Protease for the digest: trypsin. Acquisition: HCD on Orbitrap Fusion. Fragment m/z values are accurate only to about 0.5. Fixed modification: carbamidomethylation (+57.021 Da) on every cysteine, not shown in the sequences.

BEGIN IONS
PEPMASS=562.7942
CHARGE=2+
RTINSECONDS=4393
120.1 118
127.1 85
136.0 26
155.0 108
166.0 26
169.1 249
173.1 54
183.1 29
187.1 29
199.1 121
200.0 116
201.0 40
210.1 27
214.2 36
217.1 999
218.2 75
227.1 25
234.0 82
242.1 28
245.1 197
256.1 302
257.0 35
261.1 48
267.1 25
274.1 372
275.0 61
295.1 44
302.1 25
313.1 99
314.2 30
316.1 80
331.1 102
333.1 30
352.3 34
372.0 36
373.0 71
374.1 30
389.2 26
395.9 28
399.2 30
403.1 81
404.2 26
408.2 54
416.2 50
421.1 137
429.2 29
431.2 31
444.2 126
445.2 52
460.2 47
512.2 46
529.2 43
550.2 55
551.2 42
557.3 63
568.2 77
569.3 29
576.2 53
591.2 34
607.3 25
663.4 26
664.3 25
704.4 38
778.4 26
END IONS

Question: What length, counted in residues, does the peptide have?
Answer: The peptide is 10 residues long.

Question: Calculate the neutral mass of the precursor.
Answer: Using (m/z − 1.00728) × 2, the mass is 1123.574 Da.

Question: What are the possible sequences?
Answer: LMAQIFFGPT (0.99)

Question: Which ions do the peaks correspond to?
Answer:
274.1 → y_3
421.1 → y_4
568.2 → y_5
245.1 → b_2
316.1 → b_3
444.2 → b_4
557.3 → b_5
704.4 → b_6
199.1 → y_2-H2O
256.1 → y_3-H2O
403.1 → y_4-H2O
550.2 → y_5-H2O
663.4 → y_6-H2O
227.1 → b_2-H2O
416.2 → a_4
217.1 → a_2 or y_2
445.2 → b_4 iso1
569.3 → y_5 iso1

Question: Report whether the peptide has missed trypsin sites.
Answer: Count: 0.

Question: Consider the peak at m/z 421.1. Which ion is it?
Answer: m/z 421.1 is due to y_4, that is, the last 4 residues (FGPT), charge 1+.

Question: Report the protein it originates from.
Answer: DNA-directed RNA polymerase II subunit RPB2 (RPB2, P08518), residues 1081 to 1090.